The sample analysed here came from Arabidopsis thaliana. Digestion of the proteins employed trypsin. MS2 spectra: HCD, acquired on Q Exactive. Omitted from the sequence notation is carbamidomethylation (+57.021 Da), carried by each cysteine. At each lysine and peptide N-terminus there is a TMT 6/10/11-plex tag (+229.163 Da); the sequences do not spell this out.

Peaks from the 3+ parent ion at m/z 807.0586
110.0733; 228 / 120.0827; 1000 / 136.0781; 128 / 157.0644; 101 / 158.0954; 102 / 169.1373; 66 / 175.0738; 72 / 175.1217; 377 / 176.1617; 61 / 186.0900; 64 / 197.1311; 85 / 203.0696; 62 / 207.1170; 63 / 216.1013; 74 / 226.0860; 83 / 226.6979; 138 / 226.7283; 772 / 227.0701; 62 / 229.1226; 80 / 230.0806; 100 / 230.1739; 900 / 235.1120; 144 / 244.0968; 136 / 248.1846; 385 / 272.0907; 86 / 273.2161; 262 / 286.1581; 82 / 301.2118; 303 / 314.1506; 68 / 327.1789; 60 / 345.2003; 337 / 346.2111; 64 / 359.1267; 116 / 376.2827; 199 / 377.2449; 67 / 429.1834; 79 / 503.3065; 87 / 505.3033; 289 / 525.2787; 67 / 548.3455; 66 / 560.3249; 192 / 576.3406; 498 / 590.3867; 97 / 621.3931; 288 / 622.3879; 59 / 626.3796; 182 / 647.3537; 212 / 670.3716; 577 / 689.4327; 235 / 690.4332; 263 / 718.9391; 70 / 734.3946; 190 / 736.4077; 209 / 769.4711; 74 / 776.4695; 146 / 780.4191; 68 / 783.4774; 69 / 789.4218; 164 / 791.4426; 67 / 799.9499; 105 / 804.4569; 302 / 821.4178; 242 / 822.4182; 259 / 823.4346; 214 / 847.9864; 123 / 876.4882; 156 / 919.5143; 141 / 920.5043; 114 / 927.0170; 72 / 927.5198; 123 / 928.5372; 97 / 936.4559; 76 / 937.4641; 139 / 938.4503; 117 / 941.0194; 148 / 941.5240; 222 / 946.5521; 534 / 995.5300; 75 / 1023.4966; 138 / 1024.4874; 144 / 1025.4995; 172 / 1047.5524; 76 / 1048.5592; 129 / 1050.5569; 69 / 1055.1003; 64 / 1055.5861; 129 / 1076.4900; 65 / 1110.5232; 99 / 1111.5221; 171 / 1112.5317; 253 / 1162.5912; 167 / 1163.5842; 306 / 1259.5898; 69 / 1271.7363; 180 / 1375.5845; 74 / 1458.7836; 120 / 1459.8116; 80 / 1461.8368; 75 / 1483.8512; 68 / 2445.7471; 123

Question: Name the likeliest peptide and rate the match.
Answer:
- FQALDNEDFSSDSSSGSIQR, confident, 99%

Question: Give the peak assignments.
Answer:
175.12 → y1+
503.31 → y4+
560.32 → y5+
647.35 → y6+
734.39 → y7+
821.42 → y8+
936.46 → y9+
1023.50 → y10+
1110.52 → y11+
377.24 → b1+
505.30 → b2+
576.34 → b3+
689.43 → b4+
804.46 → b5+
1047.55 → b7+
1162.59 → b8+
158.10 → y1-NH3+
286.16 → y2-NH3+
548.35 → a3+
776.47 → a5+
359.13 → DNE internal
120.08 → imm. F
230.17 → whole tag
1024.49 → y10+ iso1
1025.50 → y10+ iso2

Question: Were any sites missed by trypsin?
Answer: Zero missed sites.